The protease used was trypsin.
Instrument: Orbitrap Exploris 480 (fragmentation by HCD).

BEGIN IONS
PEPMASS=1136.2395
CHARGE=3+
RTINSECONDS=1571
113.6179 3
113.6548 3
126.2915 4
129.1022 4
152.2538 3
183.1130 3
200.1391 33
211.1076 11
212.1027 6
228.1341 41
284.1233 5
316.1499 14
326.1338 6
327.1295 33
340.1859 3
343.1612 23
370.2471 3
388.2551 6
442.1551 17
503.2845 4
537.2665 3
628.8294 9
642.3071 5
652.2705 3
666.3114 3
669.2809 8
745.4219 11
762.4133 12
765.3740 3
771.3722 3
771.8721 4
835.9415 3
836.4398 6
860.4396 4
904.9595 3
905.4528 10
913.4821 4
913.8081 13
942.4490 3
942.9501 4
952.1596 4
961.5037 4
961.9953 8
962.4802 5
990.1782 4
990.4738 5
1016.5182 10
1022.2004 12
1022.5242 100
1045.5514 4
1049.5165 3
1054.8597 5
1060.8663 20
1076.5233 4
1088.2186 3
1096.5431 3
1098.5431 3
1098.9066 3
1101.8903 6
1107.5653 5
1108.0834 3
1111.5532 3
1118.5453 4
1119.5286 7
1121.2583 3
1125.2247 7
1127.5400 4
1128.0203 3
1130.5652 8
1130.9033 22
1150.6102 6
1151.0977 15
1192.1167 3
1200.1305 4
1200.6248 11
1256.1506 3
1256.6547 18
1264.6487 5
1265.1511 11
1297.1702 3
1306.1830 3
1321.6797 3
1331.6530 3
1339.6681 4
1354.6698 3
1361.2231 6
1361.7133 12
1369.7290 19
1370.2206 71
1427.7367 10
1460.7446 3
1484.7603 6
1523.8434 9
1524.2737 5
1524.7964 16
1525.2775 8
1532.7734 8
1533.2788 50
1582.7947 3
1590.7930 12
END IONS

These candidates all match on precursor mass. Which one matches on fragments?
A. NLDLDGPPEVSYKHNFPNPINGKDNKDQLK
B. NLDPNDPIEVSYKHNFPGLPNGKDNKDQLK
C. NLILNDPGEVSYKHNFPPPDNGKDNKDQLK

B; NLDPNDPIEVSYKHNFPGLPNGKDNKDQLK. In terms of matched b and y ions, the counts are 11 for A, 21 for B and 7 for C.

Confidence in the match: near certain, 99%
Interpreted peaks: 228.1341 (b_2), 327.1295 (internal DPN), 200.1391 (a_2), 343.1612 (b_3), 1130.9033 (p-NH3(3+) isotope), 1369.7290 (y_12), 1256.6547 (y_11), 442.1551 (internal DPND), 316.1499 (internal EVS), 762.4133 (y_14(2+)), 1361.7133 (y_24-NH3(2+) isotope), 1265.1511 (b_23-H2O(2+)), 745.4219 (y_6), 1200.6248 (y_21(2+) isotope), 211.1076 (b_2-NH3), 628.8294 (y_11(2+)), 1523.8434 (y_14), 669.2809 (b_6), 1532.7734 (y_27(2+)), 1130.5652 (p-NH3(3+)), 388.2551 (y_3), 1150.6102 (y_20(2+)), 1361.2231 (y_24-NH3(2+)), 836.4398 (y_15(2+) isotope), 326.1338 (b_3-NH3), 1524.2737 (y_27-NH3(2+)), 1264.6487 (y_22(2+)), 860.4396 (y_7), 942.9501 (b_16(2+) isotope), 1200.1305 (y_21(2+)), 961.5037 (y_17(2+)), 503.2845 (y_4), 129.1022 (y_1-H2O), 1045.5514 (y_9), 666.3114 (internal PNDPIE), 340.1859 (internal PIE), 835.9415 (y_15(2+)), 1256.1506 (y_22-NH3(2+)), 537.2665 (internal PNDPI), 942.4490 (b_16(2+)), 370.2471 (y_3-H2O), 1098.5431 (y_19-NH3(2+)), 1331.6530 (b_24(2+))